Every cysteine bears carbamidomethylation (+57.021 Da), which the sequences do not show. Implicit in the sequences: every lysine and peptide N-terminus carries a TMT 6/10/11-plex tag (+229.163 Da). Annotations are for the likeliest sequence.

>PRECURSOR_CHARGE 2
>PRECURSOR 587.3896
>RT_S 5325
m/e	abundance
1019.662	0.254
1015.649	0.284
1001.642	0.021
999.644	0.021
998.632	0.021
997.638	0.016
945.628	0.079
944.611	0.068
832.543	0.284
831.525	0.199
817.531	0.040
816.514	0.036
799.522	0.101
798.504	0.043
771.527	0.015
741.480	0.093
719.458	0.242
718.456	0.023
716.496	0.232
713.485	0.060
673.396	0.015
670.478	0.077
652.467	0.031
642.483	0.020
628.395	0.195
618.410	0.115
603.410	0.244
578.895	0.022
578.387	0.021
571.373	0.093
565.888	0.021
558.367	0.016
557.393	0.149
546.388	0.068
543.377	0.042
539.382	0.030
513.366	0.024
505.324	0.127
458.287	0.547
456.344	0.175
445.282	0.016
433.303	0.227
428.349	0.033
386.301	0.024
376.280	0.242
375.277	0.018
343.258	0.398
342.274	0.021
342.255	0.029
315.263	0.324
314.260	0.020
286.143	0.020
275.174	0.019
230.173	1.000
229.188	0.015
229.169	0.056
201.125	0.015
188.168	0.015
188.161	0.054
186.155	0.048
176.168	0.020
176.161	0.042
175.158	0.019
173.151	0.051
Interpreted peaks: {"cleaved tag": 230.173, "DIG internal": 286.143, "a1": 315.263, "b1": 343.258, "y1": 376.280, "y2": 433.303, "b2": 458.287, "a3": 543.377, "y3": 546.388, "b3": 571.373, "p-H2O^2": 578.387, "y4": 603.410, "b4": 628.395, "a5": 713.485, "y5": 716.496, "b5": 741.480, "b6": 798.504, "y6": 831.525}
Interpretation: IDIGIGK [85%]; alternatively LDLGIGK [10%]
Mass alone cannot separate the I and L versions.
Mods: only the fixed ones; Formula: C48[13C]8H98N10[15N]2O14; Calculated monoisotopic mass: 1172.7535 Da; Mass error: +9.5 ppm; Matched intensity: 59%; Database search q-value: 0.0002; Neutral mass: 1172.765 Da; Order not fixed by the main ion series: none

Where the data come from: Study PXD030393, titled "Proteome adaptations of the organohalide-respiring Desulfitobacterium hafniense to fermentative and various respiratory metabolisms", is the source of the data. Sample: Desulfitobacterium hafniense DCB-2. The sample: strain: DCB-2; material: cells; extract: OFF-Gel peptide fraction; fraction: 07. Proteolysis was carried out with trypsin. Which instrument and fragmentation? Orbitrap Fusion Lumos and HCD.